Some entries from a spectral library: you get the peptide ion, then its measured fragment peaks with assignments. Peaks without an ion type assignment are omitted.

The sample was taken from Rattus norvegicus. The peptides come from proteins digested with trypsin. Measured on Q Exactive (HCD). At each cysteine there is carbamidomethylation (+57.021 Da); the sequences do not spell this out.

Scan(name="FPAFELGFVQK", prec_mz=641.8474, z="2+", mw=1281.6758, data=[(1038.558, 154, "y9"), (967.516, 271, "y8"), (744.357, 523, "b7-H2O"), (691.411, 157, "y6"), (687.356, 237, "b6-H2O"), (633.320, 999, "precursor-NH3²⁺"), (615.313, 187, "int. PAFELG"), (578.327, 144, "y5"), (504.278, 857, "y4-NH3"), (417.247, 114, "int. LGFV"), (316.166, 187, "b3"), (275.171, 141, "y2"), (258.145, 125, "y2-NH3"), (245.129, 264, "b2"), (217.134, 190, "a2"), (147.113, 259, "y1")])
Match probability: 99%

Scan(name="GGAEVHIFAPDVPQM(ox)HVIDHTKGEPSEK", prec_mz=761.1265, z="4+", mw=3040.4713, data=[(1240.618, 153, "y11"), (1193.593, 481, "b12"), (1189.586, 189, "y21²⁺"), (1094.526, 999, "b11"), (1012.496, 224, "y9"), (924.942, 410, "y16²⁺"), (892.948, 155, "y16-CH4SO²⁺"), (882.452, 903, "b9"), (875.447, 188, "y8"), (811.402, 365, "b8"), (774.404, 198, "y7"), (664.341, 687, "b7"), (649.995, 197, "y17³⁺"), (646.313, 380, "y6"), (616.971, 305, "y16³⁺"), (551.257, 409, "b6"), (460.237, 571, "y4"), (315.132, 216, "b4"), (312.157, 230, "int. PDV"), (147.113, 334, "y1")])
Match probability: 99%

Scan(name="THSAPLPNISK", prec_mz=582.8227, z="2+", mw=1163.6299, data=[(926.531, 411, "y9"), (768.459, 267, "y7"), (558.325, 415, "y5"), (326.145, 174, "b3"), (308.136, 156, "b3-H2O"), (239.114, 999, "b2"), (234.147, 217, "y2"), (225.099, 117, "int. HS"), (212.104, 209, "int. PN"), (201.123, 103, "int. IS"), (147.113, 278, "y1")])
Match probability: 99%

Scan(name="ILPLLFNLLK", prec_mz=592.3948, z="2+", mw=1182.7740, data=[(957.610, 684, "y8"), (860.553, 391, "y7"), (811.511, 73, "b7"), (747.475, 687, "y6"), (698.423, 204, "int. PLLFNL"), (634.390, 393, "y5"), (585.338, 56, "int. PLLFN"), (488.286, 185, "int. LLFN"), (487.322, 108, "y4"), (479.306, 117, "y8²⁺"), (471.294, 51, "int. PLLF"), (375.201, 248, "int. LFN"), (324.229, 187, "b3"), (260.196, 72, "y2"), (227.176, 219, "b2"), (211.144, 695, "int. LP"), (199.181, 855, "a2"), (183.149, 999, "int. LP-CO"), (147.113, 217, "y1")])
Match probability: 99%